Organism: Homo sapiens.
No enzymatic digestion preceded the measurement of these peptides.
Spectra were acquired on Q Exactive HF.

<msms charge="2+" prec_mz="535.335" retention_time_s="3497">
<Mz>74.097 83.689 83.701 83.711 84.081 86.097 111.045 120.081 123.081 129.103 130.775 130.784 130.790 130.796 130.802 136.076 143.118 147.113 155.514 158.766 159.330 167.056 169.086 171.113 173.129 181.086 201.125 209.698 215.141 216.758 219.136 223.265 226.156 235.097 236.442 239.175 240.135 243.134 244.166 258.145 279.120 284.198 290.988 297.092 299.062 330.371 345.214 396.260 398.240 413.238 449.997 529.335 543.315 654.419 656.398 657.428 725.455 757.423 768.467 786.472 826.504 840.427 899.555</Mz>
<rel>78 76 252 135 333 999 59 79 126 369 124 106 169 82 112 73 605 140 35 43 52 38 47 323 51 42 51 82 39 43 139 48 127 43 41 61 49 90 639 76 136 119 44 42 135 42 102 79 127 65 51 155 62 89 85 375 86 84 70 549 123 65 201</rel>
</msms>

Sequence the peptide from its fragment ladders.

The neutral mass calculated from the precursor m/z 535.335 and charge 2+ is 1068.655 Da.

y ions: C-terminus first, starting mass water plus a proton (19.018):
y1 147.113: +128.095 = K
y2 244.166: +97.053 = P
y3 345.214: +101.048 = T
y5 529.335: +184.121 = a mass that would fit A + L/I
y6 657.428: +128.093 = K
y7 786.472: +129.044 = E
y8 899.555: +113.083 = L/I
Taking the last y ion from MH+ leaves 170.11 = a mass that would fit A + V, or G + L/I

b series read N-terminus first; origin at a proton (1.007):
b2 171.113: +170.106 = a mass that would fit A + V, or G + L/I
b3 284.198: +113.085 = L/I
b4 413.238: +129.040 = E
b6 654.419: +241.181 = a mass that would fit K + L/I
b7 725.455: +71.036 = A
b8 826.504: +101.049 = T
Gap between the last b ion and the whole peptide (MH+, less water): 225.15 = a mass that would fit K + P

From b 654.419, y 529.335 and the neutral mass: 113.08 = L/I

These steps get as far as <170.106>LEKLATPK, leaving the gaps open. Each L may be isoleucine.

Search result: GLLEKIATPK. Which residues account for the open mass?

170.106 = GL (calculated 170.106)
Peptide mass: 1068.654 Da (calculated).

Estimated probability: 99%
Assigned peaks: imm K-NH3 84.081; imm L/I 86.097; y1-H2O 129.103; a2 143.118; y1 147.113; b2 171.113; internal LE-CO 215.141; y2-H2O 226.156; internal EK-H2O 240.135; internal LE 243.134; y2 244.166; internal EK 258.145; b3 284.198; y3 345.214; y4-H2O 398.240; b4 413.238; y5 529.335; b6 654.419; y6 657.428; b7 725.455; y7-H2O 768.467; y7 786.472; b8 826.504; y8 899.555